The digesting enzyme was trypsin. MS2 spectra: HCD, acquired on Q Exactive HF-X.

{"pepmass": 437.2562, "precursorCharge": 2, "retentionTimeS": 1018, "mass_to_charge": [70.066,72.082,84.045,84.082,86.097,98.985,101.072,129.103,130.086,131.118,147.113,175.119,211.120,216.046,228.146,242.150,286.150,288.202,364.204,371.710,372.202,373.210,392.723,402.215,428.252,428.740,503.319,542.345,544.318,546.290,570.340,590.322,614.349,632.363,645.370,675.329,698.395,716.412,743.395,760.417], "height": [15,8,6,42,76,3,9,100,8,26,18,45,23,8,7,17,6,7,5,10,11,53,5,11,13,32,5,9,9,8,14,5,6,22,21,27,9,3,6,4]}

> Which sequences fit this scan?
{"LQEVKEK": "probable, 95%"}

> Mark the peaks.
129.103 is y1-H2O, 86.097 is L/I immonium, 84.082 is K-NH3 immonium, 428.740 is precursor-NH3^2+, 632.363 is y5, 147.113 is y1, 242.150 is b2, 428.252 is precursor-H2O^2+, 372.202 is y6-NH3^2+, 371.710 is y6-H2O^2+, 101.072 is Q immonium, 72.082 is V immonium, 130.086 is y1-NH3, 743.395 is y6-NH3, 84.045 is E-H2O immonium, 614.349 is y5-H2O, 503.319 is y4, 364.204 is b6^2+, 760.417 is y6

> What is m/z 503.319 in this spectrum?
The signal at m/z 503.319 corresponds to y4, namely the last 4 residues (VKEK), charge 1+.

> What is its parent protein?
Structural maintenance of chromosomes protein 2 (Smc2, Q8CG48), residues 972 to 978.

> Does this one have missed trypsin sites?
missed=1; after K5.

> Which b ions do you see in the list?
b2 and b6.